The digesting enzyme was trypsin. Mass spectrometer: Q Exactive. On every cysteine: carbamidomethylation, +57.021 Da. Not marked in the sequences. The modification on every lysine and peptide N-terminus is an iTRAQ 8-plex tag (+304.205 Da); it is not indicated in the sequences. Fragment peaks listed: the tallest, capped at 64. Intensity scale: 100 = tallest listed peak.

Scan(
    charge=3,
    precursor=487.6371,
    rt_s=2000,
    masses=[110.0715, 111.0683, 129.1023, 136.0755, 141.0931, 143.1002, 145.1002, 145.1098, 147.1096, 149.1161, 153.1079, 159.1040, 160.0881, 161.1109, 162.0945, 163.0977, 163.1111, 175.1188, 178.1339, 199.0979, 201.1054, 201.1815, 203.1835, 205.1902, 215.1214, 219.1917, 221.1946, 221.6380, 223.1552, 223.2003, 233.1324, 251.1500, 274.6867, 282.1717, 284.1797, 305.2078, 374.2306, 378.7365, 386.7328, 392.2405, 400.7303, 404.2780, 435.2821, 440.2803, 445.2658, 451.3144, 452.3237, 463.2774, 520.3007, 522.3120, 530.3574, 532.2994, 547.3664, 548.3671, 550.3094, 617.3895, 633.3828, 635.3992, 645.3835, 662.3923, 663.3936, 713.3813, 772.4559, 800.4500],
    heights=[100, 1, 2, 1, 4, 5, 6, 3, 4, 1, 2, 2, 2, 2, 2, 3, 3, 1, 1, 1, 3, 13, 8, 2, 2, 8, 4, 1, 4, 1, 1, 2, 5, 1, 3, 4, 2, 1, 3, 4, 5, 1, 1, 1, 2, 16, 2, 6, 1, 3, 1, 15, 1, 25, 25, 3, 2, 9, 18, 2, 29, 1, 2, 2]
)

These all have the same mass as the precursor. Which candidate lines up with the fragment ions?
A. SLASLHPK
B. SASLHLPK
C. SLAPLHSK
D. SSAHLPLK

SASLHLPK, labeled B. For the b and y ions, the match counts are 5 for A, 9 for B, 2 for C and 5 for D.

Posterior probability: 0.99
Assignments: 451.3144 (y1); 548.3671 (y2); 274.6867 (y2^2); 392.2405 (b1); 463.2774 (b2); 550.3094 (b3); 663.3936 (b4); 800.4500 (b5); 400.7303 (b5^2); 530.3574 (y2-H2O); 445.2658 (b2-H2O); 532.2994 (b3-H2O); 645.3835 (b4-H2O); 435.2821 (a2); 522.3120 (a3); 635.3992 (a4); 772.4559 (a5); 223.1552 (int(LH-CO)); 251.1500 (int(LH)); 110.0715 (imm(H)); 305.2078 (tag ion)